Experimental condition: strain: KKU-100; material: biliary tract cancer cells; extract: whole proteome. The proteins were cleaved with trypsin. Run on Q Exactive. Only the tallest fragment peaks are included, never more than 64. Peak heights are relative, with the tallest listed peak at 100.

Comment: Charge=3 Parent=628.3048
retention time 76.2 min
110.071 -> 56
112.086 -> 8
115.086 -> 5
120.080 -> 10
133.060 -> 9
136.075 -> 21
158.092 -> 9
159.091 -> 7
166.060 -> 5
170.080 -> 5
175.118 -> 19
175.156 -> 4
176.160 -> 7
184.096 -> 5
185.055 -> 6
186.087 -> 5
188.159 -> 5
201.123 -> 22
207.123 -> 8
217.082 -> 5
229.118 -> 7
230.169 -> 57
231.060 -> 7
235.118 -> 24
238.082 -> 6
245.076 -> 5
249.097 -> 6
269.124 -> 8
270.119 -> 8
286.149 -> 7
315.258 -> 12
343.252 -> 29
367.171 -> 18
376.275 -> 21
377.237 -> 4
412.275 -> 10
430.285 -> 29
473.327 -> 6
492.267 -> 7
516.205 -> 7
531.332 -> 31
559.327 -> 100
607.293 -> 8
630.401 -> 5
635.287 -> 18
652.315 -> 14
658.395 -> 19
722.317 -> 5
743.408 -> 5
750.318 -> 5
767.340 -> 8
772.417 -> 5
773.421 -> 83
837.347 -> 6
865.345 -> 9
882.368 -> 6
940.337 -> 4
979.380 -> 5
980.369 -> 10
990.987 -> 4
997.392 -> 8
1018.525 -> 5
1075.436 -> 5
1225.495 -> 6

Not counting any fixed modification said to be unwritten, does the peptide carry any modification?
Yes, a TMT 6/10/11-plex tag on the N-terminus.

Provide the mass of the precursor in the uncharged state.
1881.893 Da. Working: subtract the proton mass 1.00728 from the m/z, then multiply by 3.

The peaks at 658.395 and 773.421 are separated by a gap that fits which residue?
The spacing comes out at 115.026. That corresponds to aspartate (D), residue mass 115.027.

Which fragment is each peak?
133.06 -> y1 +N; 270.12 -> y2 +H; 367.17 -> y3 +P; 652.32 -> y5 +ER; 767.34 -> y6 +D; 882.37 -> y7 +D; 997.39 -> y8 +D; 1225.50 -> y10 +DI; 343.25 -> b1 +[TMT6plex]-L; 430.29 -> b2 +S; 559.33 -> b3 +E; 658.40 -> b4 +V; 773.42 -> b5 +D; 635.29 -> y5-NH3; 750.32 -> y6-NH3; 865.35 -> y7-NH3; 979.38 -> y8-H2O; 980.37 -> y8-NH3; 412.28 -> b2-H2O; 315.26 -> a1; 531.33 -> a3; 630.40 -> a4; 201.12 -> int(EV-CO); 207.12 -> int(PH-CO); 217.08 -> int(SE); 229.12 -> int(EV); 231.06 -> int(DD); 235.12 -> int(PH); 245.08 -> int(DE); 286.15 -> int(ER); 516.21 -> int(DDER); 110.07 -> Imm-H; 112.09 -> Imm-R-NH3; 230.17 -> whole tag

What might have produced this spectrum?
[TMT6plex]-LSEVDIDDDERPHN
Assignment confidence: confident

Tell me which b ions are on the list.
b1, b2, b3, b4 and b5.